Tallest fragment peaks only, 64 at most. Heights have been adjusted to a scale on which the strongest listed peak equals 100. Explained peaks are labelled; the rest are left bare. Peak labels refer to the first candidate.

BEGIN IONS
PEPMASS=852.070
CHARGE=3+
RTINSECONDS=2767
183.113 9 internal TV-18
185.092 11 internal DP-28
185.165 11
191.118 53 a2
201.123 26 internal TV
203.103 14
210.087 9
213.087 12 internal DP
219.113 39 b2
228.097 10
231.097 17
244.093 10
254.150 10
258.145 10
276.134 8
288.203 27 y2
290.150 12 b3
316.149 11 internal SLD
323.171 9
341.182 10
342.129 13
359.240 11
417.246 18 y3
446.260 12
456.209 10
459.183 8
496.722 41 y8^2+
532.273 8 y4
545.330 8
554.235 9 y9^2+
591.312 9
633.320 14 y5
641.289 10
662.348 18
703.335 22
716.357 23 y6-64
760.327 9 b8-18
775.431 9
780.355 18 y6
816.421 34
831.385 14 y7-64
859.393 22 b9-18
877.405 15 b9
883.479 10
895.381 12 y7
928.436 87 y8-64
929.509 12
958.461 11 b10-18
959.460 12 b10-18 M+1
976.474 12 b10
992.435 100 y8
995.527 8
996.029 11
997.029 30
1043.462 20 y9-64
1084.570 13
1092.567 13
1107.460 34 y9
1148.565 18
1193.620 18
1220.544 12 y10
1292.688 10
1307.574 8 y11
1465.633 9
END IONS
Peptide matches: {"AFASDNATVVIGTSLDPDM[Oxidation]TDEIR": "99%"}
Modifications: oxidation on M19
Elemental formula: C107H172N28O42S
Calculated mass: 2553.1905 Da
Protein match: Cell division protein FtsZ (ftsZ, B6ELH1)
Taxon: Aliivibrio salmonicida
Precursor neutral mass: 2553.188 Da
Order not fixed by the main ion series: A1-F2, S4-V9, I11-T13, I23-R24

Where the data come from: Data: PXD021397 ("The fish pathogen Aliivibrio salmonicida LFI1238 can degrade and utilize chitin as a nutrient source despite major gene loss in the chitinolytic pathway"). The sample was prepared from Aliivibrio salmonicida LFI1238. Recorded for this sample: strain: LFI1238; medium: minimal medium with 1% beta-chitin as sole carbon source; time: mid-exponential phase. Peptides were produced with trypsin as the protease. Instrument used: Q Exactive. Fragmentation used: HCD.